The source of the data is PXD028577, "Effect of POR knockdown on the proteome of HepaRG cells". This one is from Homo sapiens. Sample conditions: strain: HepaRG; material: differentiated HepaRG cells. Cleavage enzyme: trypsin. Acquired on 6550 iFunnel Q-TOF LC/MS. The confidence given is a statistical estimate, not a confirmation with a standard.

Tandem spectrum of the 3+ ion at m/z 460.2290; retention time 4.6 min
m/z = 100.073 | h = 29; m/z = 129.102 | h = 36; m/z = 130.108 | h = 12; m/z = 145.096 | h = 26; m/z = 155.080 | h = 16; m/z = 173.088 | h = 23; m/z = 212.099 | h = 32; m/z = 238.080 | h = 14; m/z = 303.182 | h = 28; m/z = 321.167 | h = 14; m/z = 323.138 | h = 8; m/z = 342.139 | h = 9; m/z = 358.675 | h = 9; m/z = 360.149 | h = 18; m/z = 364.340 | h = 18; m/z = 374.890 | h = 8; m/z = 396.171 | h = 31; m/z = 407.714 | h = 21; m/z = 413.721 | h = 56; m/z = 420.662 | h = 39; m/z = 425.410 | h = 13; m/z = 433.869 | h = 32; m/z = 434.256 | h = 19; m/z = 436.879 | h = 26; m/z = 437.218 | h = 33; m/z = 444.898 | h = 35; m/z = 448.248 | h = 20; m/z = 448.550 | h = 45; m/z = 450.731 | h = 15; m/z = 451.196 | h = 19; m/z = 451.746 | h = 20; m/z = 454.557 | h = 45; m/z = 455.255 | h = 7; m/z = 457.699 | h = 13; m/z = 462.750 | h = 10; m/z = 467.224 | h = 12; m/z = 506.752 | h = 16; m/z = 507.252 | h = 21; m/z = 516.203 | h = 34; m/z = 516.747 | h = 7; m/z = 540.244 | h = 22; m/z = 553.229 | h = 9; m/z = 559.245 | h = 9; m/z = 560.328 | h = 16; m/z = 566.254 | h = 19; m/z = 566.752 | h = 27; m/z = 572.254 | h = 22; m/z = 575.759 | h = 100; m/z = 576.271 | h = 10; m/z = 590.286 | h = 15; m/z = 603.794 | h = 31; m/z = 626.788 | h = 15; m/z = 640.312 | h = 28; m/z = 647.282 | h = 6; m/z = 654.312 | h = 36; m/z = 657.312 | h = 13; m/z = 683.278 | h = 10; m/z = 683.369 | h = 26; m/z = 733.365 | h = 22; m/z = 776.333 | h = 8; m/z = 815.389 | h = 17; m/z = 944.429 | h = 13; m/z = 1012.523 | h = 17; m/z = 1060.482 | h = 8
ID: ATGHADEHLAQTK
Est. probability: 0.90
Other candidates: none
Formula: C57H91N19O21
Precursor error: +1.1 ppm
Backbone bonds with an ion: 6 of 12
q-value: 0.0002
Species: Homo sapiens
Residues whose order the peaks leave open: G3-H4, A5-D6, E7-H8, L9-Q11, T12-K13
Ion assignments:
y1-H2O	129.10
a2	145.10
b2-H2O	155.08
b2	173.09
b3-H2O	212.10
y7^2	413.72
precursor-NH3^3	454.56
b9-H2O^2	457.70
y9^2	506.75
b6	553.23
y5	560.33
b11^2	566.25
y11^2	603.79
y12^2	654.31